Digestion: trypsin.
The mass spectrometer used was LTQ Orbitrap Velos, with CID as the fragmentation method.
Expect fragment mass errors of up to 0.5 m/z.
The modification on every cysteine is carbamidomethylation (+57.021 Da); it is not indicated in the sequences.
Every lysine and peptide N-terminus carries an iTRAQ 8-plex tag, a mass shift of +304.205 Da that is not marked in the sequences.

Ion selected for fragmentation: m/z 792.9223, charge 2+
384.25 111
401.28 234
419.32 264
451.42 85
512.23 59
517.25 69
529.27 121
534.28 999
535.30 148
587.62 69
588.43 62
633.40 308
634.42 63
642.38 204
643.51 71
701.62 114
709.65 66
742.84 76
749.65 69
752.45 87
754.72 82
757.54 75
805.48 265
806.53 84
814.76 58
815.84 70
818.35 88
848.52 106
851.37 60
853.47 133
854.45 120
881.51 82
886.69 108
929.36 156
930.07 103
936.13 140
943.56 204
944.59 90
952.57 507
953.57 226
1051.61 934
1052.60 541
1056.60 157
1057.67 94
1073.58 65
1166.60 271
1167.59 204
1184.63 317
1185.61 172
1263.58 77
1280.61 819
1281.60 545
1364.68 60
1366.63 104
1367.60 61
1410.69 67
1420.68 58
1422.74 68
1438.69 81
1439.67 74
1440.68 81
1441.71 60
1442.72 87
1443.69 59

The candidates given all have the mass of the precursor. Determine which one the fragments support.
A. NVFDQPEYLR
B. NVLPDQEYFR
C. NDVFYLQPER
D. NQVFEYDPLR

Result: C, NDVFYLQPER. The number of matched b and y ions is 6 for A, 6 for B, 15 for C and 3 for D.

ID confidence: fairly high
Peak labels: y3-NH3 = 384.25; y3 = 401.28; b1 = 419.32; y4-NH3 = 512.23; b2-NH3 = 517.25; y4 = 529.27; b2 = 534.28; b2+i = 535.30; b3 = 633.40; b3+i = 634.42; y5 = 642.38; y5+i = 643.51; a4 = 752.45; y6 = 805.48; y6+i = 806.53; b5 = 943.56; b5+i = 944.59; y7 = 952.57; y7+i = 953.57; y8 = 1051.61; y8+i = 1052.60; b6 = 1056.60; b6+i = 1057.67; y9 = 1166.60; y9+i = 1167.59; b7 = 1184.63; b7+i = 1185.61; b8-H2O = 1263.58; b9 = 1410.69